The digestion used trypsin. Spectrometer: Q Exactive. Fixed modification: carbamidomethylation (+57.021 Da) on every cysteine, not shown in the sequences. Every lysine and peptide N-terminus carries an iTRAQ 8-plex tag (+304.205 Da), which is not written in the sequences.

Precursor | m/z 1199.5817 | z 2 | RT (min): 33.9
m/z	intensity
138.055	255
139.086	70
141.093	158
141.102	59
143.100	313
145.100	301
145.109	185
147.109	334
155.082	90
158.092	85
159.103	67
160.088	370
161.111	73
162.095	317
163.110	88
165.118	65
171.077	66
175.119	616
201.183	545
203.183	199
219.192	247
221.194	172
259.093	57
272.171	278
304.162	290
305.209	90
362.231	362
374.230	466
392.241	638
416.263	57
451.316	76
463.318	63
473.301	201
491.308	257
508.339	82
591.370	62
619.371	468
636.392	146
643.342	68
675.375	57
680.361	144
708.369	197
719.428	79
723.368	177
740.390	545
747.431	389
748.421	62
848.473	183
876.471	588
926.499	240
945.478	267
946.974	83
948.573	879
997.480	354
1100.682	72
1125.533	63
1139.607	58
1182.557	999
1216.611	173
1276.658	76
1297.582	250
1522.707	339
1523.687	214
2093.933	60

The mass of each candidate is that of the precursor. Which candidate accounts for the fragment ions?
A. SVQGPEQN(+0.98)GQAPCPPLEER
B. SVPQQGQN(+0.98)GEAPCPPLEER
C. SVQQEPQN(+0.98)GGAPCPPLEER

Option C: SVQQEPQN(+0.98)GGAPCPPLEER. b and y ions matched: 8 for A, 7 for B and 15 for C.

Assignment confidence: very high, 99%
Peaks accounted for: 158.092 y1-NH3, 175.119 y1, 259.093 int EE, 304.162 y2, 392.241 b1, 463.318 a2, 473.301 b2-H2O, 491.308 b2, 591.370 a3, 619.371 b3, 643.342 y5, 723.368 y6-NH3, 740.390 y6, 747.431 b4, 848.473 a5, 876.471 b5, 997.480 y8, 1125.533 y10, 1182.557 y11, 1216.611 b8, 1297.582 y12, 1522.707 y14